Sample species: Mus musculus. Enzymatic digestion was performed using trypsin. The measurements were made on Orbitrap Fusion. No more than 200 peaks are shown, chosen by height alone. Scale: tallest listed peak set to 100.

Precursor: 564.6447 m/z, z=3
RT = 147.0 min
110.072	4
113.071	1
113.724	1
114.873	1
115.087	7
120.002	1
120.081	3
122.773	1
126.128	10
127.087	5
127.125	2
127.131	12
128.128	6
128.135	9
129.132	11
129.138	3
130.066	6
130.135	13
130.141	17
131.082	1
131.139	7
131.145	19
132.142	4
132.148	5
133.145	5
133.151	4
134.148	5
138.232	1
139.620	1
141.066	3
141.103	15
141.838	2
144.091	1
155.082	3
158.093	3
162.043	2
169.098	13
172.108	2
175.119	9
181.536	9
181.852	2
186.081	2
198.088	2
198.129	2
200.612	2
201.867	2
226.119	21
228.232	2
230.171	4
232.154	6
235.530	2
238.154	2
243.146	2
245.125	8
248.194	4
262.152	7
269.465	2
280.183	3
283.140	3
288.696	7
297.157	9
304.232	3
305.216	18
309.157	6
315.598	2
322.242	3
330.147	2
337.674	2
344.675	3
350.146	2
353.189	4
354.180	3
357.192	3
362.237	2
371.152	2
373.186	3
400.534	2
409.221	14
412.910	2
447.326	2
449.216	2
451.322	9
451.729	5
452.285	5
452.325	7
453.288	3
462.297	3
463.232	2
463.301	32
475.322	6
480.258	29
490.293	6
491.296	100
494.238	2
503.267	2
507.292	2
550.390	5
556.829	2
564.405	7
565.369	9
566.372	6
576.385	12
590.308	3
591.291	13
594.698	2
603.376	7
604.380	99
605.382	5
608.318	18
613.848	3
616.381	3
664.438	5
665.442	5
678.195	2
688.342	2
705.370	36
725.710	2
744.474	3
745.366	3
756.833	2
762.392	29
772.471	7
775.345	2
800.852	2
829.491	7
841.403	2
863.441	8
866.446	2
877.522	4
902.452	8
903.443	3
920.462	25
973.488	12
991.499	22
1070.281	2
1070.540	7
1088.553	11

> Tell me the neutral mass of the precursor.
1690.912 Da, obtained as 3 × (m/z − 1.00728).

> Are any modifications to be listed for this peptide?
Yes, this peptide has a TMTpro tag on the N-terminus.

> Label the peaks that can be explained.
120.081: immonium F | 126.128: tag reporter | 127.087: GP-CO internal | 127.125: tag reporter | 127.131: tag reporter | 128.128: tag reporter | 128.135: tag reporter | 129.132: tag reporter | 129.138: tag reporter | 130.135: tag reporter | 130.141: tag reporter | 131.139: tag reporter | 131.145: tag reporter | 132.142: tag reporter | 132.148: tag reporter | 133.145: tag reporter | 133.151: tag reporter | 134.148: tag reporter | 141.103: PA-CO internal | 155.082: GP internal | 158.093: y1-NH3 | 169.098: PA internal | 175.119: y1 | 226.119: PQ internal | 245.125: y2-NH3 | 262.152: y2 | 283.140: GPQ internal | 297.157: PQA internal | 305.216: tag ion | 344.675: y6-NH3²⁺ | 353.189: y6²⁺ | 354.180: GPQA internal | 373.186: y7-NH3²⁺ | 409.221: y3 | 451.729: y9-H2O²⁺ | 463.232: y4-NH3 | 463.301: a1 | 480.258: y4 | 491.296: b1 | 576.385: a2 | 590.308: y5-H2O | 591.291: y5-NH3 | 604.380: b2 | 605.382: b2+i | 608.318: y5 | 688.342: y6-NH3 | 705.370: y6 | 744.474: a4 | 745.366: y7-NH3 | 762.392: y7 | 772.471: b4 | 829.491: b5 | 863.441: y8 | 902.452: y9-H2O | 903.443: y9-NH3 | 920.462: y9 | 973.488: y10-H2O | 991.499: y10 | 1070.540: y11-H2O | 1088.553: y11

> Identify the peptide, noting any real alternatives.
(+304.21)-WLPAGTGPQAFSR
Estimated probability: 99%

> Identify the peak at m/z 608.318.
The signal at m/z 608.318 corresponds to y5, namely the last 5 residues (QAFSR), charge 1+.

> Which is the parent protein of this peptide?
Vasodilator-stimulated phosphoprotein (Vasp, P70460), residues 23 to 35.